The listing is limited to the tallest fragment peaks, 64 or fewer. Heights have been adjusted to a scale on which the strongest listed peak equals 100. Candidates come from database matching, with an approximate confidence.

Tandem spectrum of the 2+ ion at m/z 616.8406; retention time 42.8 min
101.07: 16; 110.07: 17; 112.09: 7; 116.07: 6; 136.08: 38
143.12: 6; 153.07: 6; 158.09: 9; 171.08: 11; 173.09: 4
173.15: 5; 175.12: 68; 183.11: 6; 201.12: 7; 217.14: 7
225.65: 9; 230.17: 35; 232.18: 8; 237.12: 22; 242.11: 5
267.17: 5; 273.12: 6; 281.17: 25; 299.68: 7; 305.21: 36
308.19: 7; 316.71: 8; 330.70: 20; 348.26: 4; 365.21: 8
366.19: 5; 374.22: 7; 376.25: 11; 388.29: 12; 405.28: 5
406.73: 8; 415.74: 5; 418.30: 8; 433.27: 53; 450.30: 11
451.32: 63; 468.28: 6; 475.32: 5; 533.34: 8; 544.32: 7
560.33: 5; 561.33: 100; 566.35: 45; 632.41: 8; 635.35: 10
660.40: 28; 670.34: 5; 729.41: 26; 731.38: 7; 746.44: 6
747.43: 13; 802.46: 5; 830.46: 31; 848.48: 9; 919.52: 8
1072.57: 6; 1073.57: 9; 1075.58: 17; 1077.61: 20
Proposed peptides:
1) [TMTpro]-AM[Oxidation]HAVIDR: 75%
Observed mass: 1231.667 Da
Fragment assignments:
ion	m/z
imm(H)	110.07
imm(R-17)	112.09
y1-17	158.09
y1	175.12
y2-17	273.12
cleaved tag	305.21
a1	348.26
b4^2	366.19
b1	376.25
b4	731.38
a5	802.46
b5	830.46
Apparently also in the isolation window: [TMTpro]-QQVSTAVTYDK[TMTpro]/3 at m/z 616.68, with y1 451.32, b2 561.33, y2 566.35, b3 660.40, y3 729.41, b4 747.43, b5 848.48, b6 919.52

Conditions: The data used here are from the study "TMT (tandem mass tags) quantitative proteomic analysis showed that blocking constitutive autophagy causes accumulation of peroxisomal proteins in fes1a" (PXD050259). The sample was taken from Arabidopsis thaliana. Recorded for this sample: material: seedlings; medium: MS solid medium. Proteolysis was carried out with trypsin. The fragmentation method was HCD, and the measurements were made on Q Exactive HF.